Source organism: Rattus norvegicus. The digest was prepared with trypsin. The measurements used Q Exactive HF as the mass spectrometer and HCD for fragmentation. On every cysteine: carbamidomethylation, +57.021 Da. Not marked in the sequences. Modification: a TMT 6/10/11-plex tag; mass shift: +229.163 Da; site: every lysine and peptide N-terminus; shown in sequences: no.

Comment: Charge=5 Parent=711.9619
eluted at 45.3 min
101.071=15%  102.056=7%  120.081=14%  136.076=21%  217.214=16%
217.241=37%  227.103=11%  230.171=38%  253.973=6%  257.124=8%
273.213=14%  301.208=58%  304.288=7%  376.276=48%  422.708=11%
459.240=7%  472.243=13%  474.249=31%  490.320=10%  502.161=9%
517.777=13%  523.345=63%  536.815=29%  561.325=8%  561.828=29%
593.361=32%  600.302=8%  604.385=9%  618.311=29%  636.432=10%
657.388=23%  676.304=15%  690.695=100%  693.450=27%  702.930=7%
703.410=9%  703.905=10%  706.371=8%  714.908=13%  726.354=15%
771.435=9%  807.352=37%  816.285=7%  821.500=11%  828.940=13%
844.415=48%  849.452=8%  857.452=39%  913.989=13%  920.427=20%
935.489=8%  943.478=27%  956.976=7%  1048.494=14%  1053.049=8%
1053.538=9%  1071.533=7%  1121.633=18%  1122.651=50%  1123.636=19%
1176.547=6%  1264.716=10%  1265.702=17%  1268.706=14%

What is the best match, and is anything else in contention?
MKPEGAIQNNDGLYDPECDEQGLFK
Assignment confidence: 99%

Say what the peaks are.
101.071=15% [immonium Q]  102.056=7% [immonium E]  120.081=14% [immonium F]  136.076=21% [immonium Y]  217.214=16% [unknown]
217.241=37% [unknown]  227.103=11% [unknown]  230.171=38% [whole tag]  253.973=6% [unknown]  257.124=8% [unknown]
273.213=14% [unknown]  301.208=58% [unknown]  304.288=7% [unknown]  376.276=48% [y1]  422.708=11% [unknown]
459.240=7% [unknown]  472.243=13% [unknown]  474.249=31% [unknown]  490.320=10% [unknown]  502.161=9% [int(DPEC)]
517.777=13% [unknown]  523.345=63% [y2]  536.815=29% [b6^2+]  561.325=8% [unknown]  561.828=29% [unknown]
593.361=32% [b7^2+]  600.302=8% [unknown]  604.385=9% [unknown]  618.311=29% [unknown]  636.432=10% [y3]
657.388=23% [b8^2+]  676.304=15% [unknown]  690.695=100% [unknown]  693.450=27% [y4]  702.930=7% [unknown]
703.410=9% [unknown]  703.905=10% [unknown]  706.371=8% [unknown]  714.908=13% [unknown]  726.354=15% [y10^2+]
771.435=9% [b10^2+]  807.352=37% [unknown]  816.285=7% [unknown]  821.500=11% [y5]  828.940=13% [b11^2+]
844.415=48% [unknown]  849.452=8% [unknown]  857.452=39% [b12^2+]  913.989=13% [b13^2+]  920.427=20% [unknown]
935.489=8% [unknown]  943.478=27% [unknown]  956.976=7% [unknown]  1048.494=14% [unknown]  1053.049=8% [b15^2+]
1053.538=9% [unknown]  1071.533=7% [unknown]  1121.633=18% [unknown]  1122.651=50% [unknown]  1123.636=19% [unknown]
1176.547=6% [unknown]  1264.716=10% [unknown]  1265.702=17% [unknown]  1268.706=14% [unknown]